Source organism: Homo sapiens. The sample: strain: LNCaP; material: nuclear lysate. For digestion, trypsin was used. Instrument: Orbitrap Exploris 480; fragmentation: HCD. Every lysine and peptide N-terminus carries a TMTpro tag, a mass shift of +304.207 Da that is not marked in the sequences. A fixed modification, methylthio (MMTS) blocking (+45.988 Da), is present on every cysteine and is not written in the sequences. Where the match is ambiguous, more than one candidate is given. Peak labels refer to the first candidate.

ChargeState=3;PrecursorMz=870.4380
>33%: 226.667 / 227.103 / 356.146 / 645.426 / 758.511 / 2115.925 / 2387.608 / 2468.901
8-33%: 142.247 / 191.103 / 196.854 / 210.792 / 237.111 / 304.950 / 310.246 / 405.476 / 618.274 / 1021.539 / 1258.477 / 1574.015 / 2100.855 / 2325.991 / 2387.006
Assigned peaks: y_2 (191.10), internal-PEE (356.15), b_4 (645.43), b_5 (758.51)
Plausible peptides:
1. GLLGLPEEETELDNLTEFNTA, probability 60%
Precursor neutral mass: 2608.292 Da